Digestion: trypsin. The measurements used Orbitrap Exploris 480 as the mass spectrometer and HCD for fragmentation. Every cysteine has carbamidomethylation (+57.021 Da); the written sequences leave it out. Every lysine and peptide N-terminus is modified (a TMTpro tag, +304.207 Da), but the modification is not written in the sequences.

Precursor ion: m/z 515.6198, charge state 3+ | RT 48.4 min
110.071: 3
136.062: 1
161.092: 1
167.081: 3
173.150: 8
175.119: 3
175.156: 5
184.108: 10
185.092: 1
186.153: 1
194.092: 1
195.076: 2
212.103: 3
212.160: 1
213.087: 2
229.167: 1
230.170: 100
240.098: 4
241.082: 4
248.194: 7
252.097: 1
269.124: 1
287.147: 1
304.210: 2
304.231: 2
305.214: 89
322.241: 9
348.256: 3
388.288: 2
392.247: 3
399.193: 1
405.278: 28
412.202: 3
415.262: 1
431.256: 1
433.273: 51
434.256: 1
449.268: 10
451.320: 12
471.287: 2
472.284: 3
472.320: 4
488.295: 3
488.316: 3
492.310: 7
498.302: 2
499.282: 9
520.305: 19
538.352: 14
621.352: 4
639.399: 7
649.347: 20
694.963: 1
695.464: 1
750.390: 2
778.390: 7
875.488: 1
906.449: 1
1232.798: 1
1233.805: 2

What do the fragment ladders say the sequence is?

The precursor has m/z 515.6198 and charge 3+, which gives a neutral mass of 1543.838 Da.

Reading the y ions from the C-terminus, with water plus a proton (19.018) as the start:
y1 451.320: +432.302 = K(+304.21)
y2 538.352: +87.032 = S
y3 639.399: +101.047 = T
Remainder from the last y ion to MH+: 905.45 = a stretch that the mass alone does not identify

b ions read from the N-terminal end; the starting point is a proton (1.007):
b1 392.247: +391.240 = S with the terminal +304.21
b2 449.268: +57.021 = G
b3 520.305: +71.037 = A
b4 649.347: +129.042 = E
b5 778.390: +129.043 = E
b6 906.449: +128.059 = Q
Mass difference, last b ion to MH+ minus H2O: 620.39 = a stretch that the mass alone does not identify

Result: SGAEEQTSK, 1543.834 Da (calculated).

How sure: firm
Ions assigned: tag ion = 305.21, b4 = 649.35, b3 = 520.31, y2 = 538.35, y1 = 451.32, b2 = 449.27, b5 = 778.39, y3 = 639.40, a3 = 492.31, a4 = 621.35, b1 = 392.25, a5 = 750.39, b2-H2O = 431.26, b6 = 906.45